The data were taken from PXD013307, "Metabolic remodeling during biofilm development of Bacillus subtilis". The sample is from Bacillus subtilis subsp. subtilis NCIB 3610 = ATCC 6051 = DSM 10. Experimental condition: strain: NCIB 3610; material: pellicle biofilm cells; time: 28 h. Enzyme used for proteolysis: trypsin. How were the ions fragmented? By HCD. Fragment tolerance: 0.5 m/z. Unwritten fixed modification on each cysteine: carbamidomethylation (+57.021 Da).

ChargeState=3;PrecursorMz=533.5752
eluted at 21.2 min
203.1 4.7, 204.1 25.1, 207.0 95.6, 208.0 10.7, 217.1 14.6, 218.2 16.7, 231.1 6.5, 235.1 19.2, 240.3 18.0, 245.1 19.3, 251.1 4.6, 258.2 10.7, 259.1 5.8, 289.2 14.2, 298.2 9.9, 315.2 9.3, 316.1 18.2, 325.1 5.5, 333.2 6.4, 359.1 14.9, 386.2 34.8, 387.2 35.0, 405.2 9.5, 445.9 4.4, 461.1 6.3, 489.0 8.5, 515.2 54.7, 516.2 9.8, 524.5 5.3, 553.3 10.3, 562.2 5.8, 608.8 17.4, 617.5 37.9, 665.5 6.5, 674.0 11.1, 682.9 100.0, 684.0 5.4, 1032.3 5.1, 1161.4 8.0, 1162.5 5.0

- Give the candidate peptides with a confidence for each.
  SFMQEREETGAEGK
Assignment confidence: very strong

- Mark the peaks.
  y2 204.1, y3 333.2, y5 461.1, y5 2+ 231.1, y6 562.2, y9 2+ 489.0, y10 2+ 553.3, y11 2+ 617.5, y12 2+ 682.9, b2 235.1, y3-H2O 315.2, y3-NH3 316.1, y4-H2O 386.2, y4-NH3 387.2, y12-H2O 2+ 674.0, b2-H2O 217.1, b7-H2O 2+ 445.9, a2 207.0, y11-NH3 2+ or y11-H2O 2+ 608.8